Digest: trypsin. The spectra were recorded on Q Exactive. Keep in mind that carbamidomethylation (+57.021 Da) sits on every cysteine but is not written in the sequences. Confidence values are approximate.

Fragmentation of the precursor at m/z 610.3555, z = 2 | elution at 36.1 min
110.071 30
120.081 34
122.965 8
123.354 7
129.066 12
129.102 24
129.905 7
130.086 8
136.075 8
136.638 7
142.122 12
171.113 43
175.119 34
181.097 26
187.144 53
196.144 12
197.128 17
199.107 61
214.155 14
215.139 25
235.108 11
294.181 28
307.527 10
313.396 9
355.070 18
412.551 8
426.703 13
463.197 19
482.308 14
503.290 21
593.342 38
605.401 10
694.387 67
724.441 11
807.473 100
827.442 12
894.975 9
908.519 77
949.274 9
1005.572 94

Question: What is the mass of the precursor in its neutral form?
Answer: 1218.696 Da, found by subtracting 1.00728 from the m/z and multiplying the difference by 2.

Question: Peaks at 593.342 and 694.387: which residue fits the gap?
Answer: The residue matching the gap of 101.045 is threonine (T), residue mass 101.048.

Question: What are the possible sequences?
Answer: ITPTLTSFALR
Match confidence: 0.99

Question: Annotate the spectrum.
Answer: 120.081 is imm(F), 171.113 is TP-CO internal, 175.119 is y1, 181.097 is TP-H2O internal, 187.144 is a2, 197.128 is b2-H2O, 199.107 is TP internal, 215.139 is b2, 235.108 is SF internal, 294.181 is b3-H2O, 503.290 is y9²⁺, 593.342 is y5, 694.387 is y6, 807.473 is y7, 908.519 is y8, 1005.572 is y9

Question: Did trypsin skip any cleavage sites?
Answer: The peptide contains none.

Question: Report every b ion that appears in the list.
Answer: b2.

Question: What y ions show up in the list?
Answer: y1, y5, y6, y7, y8 and y9.

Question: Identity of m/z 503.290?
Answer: You are looking at y9²⁺ at m/z 503.290, which corresponds to the last 9 residues (PTLTSFALR), charge 2+.